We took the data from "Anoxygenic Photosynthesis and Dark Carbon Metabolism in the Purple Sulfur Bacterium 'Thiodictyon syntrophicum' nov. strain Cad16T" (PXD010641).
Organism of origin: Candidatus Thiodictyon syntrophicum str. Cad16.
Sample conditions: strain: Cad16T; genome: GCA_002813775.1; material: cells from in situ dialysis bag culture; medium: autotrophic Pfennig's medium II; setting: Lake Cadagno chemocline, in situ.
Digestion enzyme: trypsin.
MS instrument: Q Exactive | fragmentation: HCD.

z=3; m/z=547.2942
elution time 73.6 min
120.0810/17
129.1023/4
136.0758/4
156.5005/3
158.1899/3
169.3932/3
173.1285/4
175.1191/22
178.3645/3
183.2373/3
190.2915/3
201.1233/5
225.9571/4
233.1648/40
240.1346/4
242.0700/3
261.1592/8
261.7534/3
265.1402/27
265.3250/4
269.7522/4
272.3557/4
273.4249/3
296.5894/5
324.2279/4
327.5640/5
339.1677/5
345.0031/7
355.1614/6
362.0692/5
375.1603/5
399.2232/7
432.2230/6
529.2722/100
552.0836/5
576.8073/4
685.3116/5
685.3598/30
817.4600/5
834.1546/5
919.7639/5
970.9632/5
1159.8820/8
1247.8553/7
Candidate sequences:
1. QLDLVGESLGVPAADR, fairly confident, 90%
PTMs: none
Calculated monoisotopic mass: 1638.8577 Da
Precursor mass error: +1.9 ppm
Matched intensity: 53%
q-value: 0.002
From protein: Universal stress protein (THSYN_19965, A0A2K8UBP2)
Location: 80-95
Observed mass: 1638.861 Da
Order not shown by the fragments: Q1-L9, G10-V11, A13-D15
Interpreted peaks: 173.1285 int. SL-CO, 175.1191 y1, 201.1233 int. SL, 240.1346 int. PAA, 265.1402 y5^2, 339.1677 b3-H2O, 355.1614 int. PAAD, 399.2232 int. LVGE, 432.2230 y4, 529.2722 y5, 576.8073 y12-H2O^2, 685.3598 y7